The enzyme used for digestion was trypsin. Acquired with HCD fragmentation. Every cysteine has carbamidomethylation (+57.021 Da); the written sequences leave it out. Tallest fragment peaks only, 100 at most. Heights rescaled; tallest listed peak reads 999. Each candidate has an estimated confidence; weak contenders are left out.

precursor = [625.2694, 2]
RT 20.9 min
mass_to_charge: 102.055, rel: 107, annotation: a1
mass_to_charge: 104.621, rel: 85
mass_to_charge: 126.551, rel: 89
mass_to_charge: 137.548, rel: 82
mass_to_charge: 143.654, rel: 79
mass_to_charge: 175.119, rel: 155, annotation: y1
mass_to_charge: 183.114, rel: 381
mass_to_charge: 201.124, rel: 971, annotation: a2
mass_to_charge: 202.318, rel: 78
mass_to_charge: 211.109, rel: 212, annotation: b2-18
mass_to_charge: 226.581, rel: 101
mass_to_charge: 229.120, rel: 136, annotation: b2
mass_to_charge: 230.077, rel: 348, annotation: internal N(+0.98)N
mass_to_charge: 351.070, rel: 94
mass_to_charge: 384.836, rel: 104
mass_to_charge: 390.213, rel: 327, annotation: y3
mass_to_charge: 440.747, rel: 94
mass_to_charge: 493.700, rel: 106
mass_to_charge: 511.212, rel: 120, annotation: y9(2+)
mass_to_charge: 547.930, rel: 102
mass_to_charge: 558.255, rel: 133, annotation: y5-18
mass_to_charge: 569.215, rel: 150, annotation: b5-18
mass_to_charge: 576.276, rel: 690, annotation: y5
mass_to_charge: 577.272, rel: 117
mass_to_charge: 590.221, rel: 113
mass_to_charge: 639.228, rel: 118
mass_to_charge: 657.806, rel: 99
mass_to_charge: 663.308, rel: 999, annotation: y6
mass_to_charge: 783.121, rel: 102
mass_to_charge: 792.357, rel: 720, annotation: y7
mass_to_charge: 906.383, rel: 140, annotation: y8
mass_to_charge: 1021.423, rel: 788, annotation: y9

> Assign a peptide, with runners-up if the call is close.
EVN(+0.98)NESGESQR
Match confidence: highly likely, 95%

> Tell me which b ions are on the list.
b2.